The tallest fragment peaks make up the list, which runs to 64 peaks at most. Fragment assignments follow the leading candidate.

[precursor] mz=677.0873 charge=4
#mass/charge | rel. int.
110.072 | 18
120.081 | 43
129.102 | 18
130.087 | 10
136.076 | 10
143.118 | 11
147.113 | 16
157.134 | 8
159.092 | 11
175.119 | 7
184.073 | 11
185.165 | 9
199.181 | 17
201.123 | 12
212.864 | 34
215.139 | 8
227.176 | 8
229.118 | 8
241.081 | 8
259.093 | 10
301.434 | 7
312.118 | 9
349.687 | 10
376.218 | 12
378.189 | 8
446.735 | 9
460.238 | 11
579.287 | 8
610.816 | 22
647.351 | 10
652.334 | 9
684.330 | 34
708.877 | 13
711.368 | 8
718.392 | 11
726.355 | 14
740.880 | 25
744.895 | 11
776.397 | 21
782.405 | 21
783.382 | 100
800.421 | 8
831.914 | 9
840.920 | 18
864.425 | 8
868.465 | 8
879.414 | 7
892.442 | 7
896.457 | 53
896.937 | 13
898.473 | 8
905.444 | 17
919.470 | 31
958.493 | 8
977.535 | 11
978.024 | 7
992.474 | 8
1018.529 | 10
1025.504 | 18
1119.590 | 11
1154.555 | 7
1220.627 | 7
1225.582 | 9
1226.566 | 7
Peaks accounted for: 147.113 y1+; 376.218 y3+; 711.368 y6+; 782.405 y7+; 919.470 y8+; 460.238 y8++; 1018.529 y9+; 1119.590 y10+; 1220.627 y11+; 610.816 y11++; 684.330 y12++; 740.880 y13++; 776.397 y14++; 840.920 y15++; 905.444 y16++; 579.287 b5+; 726.355 b6+; 783.382 b7+; 896.457 b8+; 1025.504 b9+; 1154.555 b10+; 1225.582 b11+; 129.102 y1-H2O+; 130.087 y1-NH3+; 652.334 y12-CH4SO++; 708.877 y13-CH4SO++; 831.914 y15-H2O++; 896.937 y16-NH3++; 185.165 a2+; 868.465 a8+; 201.123 internal TV; 241.081 internal EE-H2O; 259.093 internal EE; 110.072 Imm-H; 120.081 Imm-F; 136.076 Imm-Y
Interpretation: VIHDNFGIEEALM(ox)TTVHAYTATQK (99%)
Theoretical neutral mass: 2704.3167 Da
Precursor mass error: +1.3 ppm
Matched intensity: 71%
Bond coverage: 16 of 23
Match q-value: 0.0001
Protein match: Glyceraldehyde-3-phosphate dehydrogenase 2 (gapdh-2, Q5MJ86)
Residues: 163-186
Species: Danio rerio
Observed mass: 2704.320 Da
Stretches of unproven order: V1-N5, Y19-A21, T22-Q23

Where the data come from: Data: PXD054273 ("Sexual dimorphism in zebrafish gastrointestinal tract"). The sample analysed here came from Danio rerio. The sample: material: gastrointestinal tract. The sample was digested using trypsin. The spectra come from Q Exactive HF, and fragmentation was by HCD.